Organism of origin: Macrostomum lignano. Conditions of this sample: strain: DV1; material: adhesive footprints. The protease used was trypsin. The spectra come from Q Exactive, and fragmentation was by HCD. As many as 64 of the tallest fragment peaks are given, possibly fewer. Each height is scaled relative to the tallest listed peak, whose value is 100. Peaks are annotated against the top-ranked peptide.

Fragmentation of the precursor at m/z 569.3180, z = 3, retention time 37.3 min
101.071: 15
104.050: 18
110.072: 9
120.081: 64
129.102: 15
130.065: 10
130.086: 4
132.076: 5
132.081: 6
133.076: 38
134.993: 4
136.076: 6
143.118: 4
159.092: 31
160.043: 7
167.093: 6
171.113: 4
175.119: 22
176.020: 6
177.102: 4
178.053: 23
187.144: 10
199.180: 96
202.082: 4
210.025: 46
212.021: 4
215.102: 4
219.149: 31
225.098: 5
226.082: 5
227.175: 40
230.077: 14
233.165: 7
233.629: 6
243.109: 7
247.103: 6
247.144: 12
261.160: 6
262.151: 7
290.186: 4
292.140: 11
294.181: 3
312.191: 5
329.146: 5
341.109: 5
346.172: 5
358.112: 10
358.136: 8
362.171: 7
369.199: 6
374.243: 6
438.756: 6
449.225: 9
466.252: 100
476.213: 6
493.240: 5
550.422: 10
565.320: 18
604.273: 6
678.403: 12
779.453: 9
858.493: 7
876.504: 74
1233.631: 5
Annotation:
| m/z | ion |
|---|---|
| 175.119 | y1 |
| 369.199 | y2 |
| 466.252 | y3 |
| 233.629 | y3^2+ |
| 565.320 | y4 |
| 678.403 | y5 |
| 779.453 | y6 |
| 876.504 | y7 |
| 438.756 | y7^2+ |
| 1233.631 | y10 |
| 227.175 | b2 |
| 374.243 | b3 |
| 449.225 | y3-NH3 |
| 858.493 | y7-H2O |
| 199.180 | a2 |
| 202.082 | internal-DN-CO |
| 215.102 | internal-VD |
| 219.149 | internal-FV-CO |
| 230.077 | internal-DN |
| 233.165 | internal-LF-CO |
| 243.109 | internal-NQ |
| 247.144 | internal-FV |
| 261.160 | internal-LF |
| 292.140 | internal-PH[+57.0215] |
| 294.181 | internal-PTL-H2O |
| 312.191 | internal-PTL |
| 329.146 | internal-VDN |
| 358.136 | internal-DNQ |
| 362.171 | internal-FVD |
| 476.213 | internal-FVDN |
| 101.071 | immonium Q |
| 110.072 | immonium H |
| 120.081 | immonium F |
Sequence: LLFVDNQPTLVPH[+57.0215]R [90%]
Modified residues: carbamidomethylation on H13 | Elemental formula: C78H124N22O21 | Calculated monoisotopic mass: 1704.9311 Da | Precursor mass error: +0.6 ppm | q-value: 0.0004 | From protein: VWFA domain-containing protein (BOX15_Mlig022224g1, A0A267GJ37) | Taxon: Macrostomum lignano | Precursor neutral mass: 1704.932 Da